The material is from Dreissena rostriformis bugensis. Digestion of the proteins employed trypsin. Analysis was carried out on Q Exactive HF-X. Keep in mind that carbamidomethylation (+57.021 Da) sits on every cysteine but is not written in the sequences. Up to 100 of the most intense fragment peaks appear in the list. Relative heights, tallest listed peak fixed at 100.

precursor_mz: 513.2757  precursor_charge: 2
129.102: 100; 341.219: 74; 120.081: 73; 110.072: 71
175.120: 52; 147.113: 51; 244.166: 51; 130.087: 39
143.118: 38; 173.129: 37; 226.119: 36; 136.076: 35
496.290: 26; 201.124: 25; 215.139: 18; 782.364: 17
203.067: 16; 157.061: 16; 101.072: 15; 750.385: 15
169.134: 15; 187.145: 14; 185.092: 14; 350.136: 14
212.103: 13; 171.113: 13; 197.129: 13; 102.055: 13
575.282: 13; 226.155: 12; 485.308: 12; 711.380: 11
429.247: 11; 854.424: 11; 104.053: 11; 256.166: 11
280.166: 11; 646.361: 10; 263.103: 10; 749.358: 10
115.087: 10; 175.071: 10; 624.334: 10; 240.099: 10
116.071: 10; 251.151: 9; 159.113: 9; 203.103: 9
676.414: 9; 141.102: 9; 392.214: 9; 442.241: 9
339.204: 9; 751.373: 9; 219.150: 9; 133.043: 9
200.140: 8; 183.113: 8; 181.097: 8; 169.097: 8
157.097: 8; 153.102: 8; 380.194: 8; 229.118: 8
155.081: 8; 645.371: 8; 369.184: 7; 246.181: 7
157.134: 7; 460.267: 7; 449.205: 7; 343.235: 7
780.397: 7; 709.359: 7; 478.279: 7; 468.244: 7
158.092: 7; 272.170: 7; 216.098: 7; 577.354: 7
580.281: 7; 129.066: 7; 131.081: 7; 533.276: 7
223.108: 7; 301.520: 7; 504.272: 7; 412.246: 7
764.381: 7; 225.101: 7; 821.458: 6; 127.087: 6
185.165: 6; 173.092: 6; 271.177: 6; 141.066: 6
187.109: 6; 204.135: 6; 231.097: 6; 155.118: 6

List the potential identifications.
SDFVVHPPK
Conf.: 99%

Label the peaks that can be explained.
129.102 (y1-H2O), 341.219 (y3), 120.081 (immonium F), 110.072 (immonium H), 147.113 (y1), 244.166 (y2), 130.087 (y1-NH3), 203.067 (b2), 350.136 (b3), 226.155 (y2-H2O), 175.071 (a2), 676.414 (y6), 460.267 (y4-H2O), 449.205 (b4), 478.279 (y4), 577.354 (y5), 504.272 (parent-H2O^2), 412.246 (y7^2), 764.381 (b7-H2O)

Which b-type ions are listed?
b2, b3 and b4.